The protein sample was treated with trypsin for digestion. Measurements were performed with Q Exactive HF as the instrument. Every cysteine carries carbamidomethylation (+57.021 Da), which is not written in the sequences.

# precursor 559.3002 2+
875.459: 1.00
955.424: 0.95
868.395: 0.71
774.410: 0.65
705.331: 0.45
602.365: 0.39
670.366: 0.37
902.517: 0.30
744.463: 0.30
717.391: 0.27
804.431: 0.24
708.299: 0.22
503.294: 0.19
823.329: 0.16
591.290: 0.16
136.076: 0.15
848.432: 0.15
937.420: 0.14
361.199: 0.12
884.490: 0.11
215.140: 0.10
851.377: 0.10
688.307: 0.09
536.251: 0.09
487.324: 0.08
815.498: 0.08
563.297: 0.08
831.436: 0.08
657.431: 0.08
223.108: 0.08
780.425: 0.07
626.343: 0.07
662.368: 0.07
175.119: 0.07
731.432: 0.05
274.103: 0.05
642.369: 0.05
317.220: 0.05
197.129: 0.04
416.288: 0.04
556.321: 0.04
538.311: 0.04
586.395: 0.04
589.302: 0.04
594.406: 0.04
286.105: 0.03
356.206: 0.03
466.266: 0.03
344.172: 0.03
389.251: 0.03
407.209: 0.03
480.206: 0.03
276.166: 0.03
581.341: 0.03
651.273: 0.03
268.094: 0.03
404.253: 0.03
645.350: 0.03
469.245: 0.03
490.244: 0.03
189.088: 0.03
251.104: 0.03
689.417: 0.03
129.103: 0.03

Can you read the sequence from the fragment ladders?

With a charge of 2+, the precursor at m/z 559.3002 amounts to 1116.586 Da as a neutral molecule.

y series, C-terminal residue first, counted from water plus a proton (19.018):
y1 175.119: +156.101 = R
y2 276.166: +101.047 = T
y3 389.251: +113.085 = L/I
y4 503.294: +114.043 = N
y5 602.365: +99.071 = V
y6 717.391: +115.026 = D
y7 774.410: +57.019 = G
y8 875.459: +101.049 = T
Step from the last y ion to MH+: 242.13 = a gap consistent with E + L/I, or K + N

The steps fix <242.13>TGDVNLTR, where a mass stands for residues that they leave open. Leu and Ile weigh the same, so both are written L.

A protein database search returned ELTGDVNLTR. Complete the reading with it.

The gap of 242.13 is EL, calculated 242.127.
Whole peptide: calculated 1116.578 Da, measured 1116.586.

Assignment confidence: 99%
Explained peaks:
ion	m/z
y(1)+	175.119
a(2)+	215.140
internal TGD	274.103
y(2)+	276.166
y(3)+	389.251
y(4)+	503.294
y(5)+	602.365
y(6)+	717.391
y(7)+	774.410
y(8)+	875.459
Probable co-eluting peptide: YSYNTEWR, charge 2, m/z 559.75; its peaks: b(2)+ 251.104, y(2)+ 361.199, y(3)+ 490.244, y(4)+ 591.290, y(5)+ 705.331, y(6)+ 868.395, y(7)+ 955.424